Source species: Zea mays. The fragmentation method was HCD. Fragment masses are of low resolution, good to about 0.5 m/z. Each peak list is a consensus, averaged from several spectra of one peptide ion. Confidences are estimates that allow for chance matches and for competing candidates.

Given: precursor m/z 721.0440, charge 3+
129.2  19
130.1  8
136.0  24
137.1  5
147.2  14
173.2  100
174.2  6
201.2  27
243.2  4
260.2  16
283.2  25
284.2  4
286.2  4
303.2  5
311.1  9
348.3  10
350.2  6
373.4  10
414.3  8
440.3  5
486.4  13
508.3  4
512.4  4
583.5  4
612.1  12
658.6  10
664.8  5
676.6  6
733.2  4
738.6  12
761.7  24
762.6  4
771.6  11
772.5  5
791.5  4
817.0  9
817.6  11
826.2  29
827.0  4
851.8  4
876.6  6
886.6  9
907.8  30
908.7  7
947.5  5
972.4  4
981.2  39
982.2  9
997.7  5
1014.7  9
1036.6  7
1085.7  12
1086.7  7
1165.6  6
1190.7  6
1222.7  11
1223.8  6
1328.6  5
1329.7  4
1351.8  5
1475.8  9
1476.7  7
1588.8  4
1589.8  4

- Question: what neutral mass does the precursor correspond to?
  2160.110 Da, i.e. (m/z − 1.00728) × 3.

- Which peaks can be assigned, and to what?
  147.2 -> y1+ | 260.2 -> y2+ | 373.4 -> y3+ | 486.4 -> y4+ | 658.6 -> y6+ | 771.6 -> y7+ | 886.6 -> y8+ | 1014.7 -> y9+ | 1085.7 -> y10+ | 1222.7 -> y11+ | 612.1 -> y11++ | 1351.8 -> y12+ | 676.6 -> y12++ | 733.2 -> y13++ | 761.7 -> y14++ | 826.2 -> y15++ | 907.8 -> y16++ | 981.2 -> y17++ | 201.2 -> b2+ | 348.3 -> b3+ | 129.2 -> y1-H2O+ | 243.2 -> y2-NH3+ | 583.5 -> y5-H2O+ | 997.7 -> y9-NH3+ | 817.0 -> y15-H2O++ | 173.2 -> a2+ | 1475.8 -> a13+ | 136.0 -> immonium Y | 772.5 -> y7+ 13C | 1086.7 -> y10+ 13C | 1223.8 -> y11+ 13C

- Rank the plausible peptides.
  SIFYEGLEHAQDIGDILLK
Probability correct: 99%

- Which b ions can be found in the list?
  b2 and b3.

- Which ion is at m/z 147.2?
  Peak at m/z 147.2, assigned y1+: the last residue (K), charge 1+.

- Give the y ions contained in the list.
  y1, y2, y3, y4, y6, y7, y8, y9, y10, y11, y12, y13, y14, y15, y16 and y17.

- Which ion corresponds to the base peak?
  You are looking at a2+ at m/z 173.2, which corresponds to the first 2 residues (SI), charge 1+, minus CO.